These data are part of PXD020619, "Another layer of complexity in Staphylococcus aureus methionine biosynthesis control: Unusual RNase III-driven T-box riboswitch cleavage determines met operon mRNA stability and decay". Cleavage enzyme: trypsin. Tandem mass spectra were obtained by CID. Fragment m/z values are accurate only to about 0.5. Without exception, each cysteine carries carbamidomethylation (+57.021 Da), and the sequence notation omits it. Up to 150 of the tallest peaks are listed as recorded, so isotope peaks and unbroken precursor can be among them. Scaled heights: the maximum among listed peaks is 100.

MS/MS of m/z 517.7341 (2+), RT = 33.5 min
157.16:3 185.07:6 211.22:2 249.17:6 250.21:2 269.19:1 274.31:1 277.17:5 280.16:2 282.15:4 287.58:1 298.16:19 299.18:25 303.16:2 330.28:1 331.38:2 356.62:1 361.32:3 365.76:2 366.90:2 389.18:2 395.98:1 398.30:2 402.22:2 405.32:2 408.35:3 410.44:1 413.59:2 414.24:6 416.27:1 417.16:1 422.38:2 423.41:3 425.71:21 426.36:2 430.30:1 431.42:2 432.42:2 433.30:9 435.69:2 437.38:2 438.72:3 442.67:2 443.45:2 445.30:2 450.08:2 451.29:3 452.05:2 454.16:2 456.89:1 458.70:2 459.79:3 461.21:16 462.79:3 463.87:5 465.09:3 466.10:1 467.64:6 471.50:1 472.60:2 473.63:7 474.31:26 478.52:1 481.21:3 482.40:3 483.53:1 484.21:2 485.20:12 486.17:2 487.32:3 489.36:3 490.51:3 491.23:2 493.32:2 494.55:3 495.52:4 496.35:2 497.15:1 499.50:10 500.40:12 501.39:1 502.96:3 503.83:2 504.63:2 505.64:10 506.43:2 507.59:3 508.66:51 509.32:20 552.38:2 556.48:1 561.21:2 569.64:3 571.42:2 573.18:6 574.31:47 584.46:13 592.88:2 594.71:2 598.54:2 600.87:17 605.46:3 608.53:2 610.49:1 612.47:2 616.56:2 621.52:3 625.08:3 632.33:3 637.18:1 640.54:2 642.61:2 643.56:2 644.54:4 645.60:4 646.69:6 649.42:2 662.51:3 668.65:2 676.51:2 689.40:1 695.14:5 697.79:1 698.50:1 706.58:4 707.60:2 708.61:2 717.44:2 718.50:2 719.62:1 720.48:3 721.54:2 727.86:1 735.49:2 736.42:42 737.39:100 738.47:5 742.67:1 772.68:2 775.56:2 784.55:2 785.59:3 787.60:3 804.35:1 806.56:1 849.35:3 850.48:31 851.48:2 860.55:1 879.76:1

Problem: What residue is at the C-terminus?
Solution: R, that is, arginine.

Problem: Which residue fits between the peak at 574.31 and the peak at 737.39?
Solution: Taking the difference yields 163.08, in agreement with tyrosine (Y), residue mass 163.06.

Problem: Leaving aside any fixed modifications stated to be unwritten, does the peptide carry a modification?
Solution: Yes, a heavy SILAC label on R8.

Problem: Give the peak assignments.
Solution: 299.18 (y2 +NR(+10)), 414.24 (y3 +D), 574.31 (y4 +C), 737.39 (y5 +Y), 850.48 (y6 +I), 425.71 (y6++), 474.31 (y7++ +P), 298.16 (b3 +SPI), 461.21 (b4 +Y), 736.42 (b6 +CD), 280.16 (b3-H2O), 157.16 (a2), 433.30 (a4), 508.66 (precursor-H2O++), 738.47 (y5 M+1), 851.48 (y6 M+1)

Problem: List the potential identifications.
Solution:
- SPIYCDNR(+10) [99%]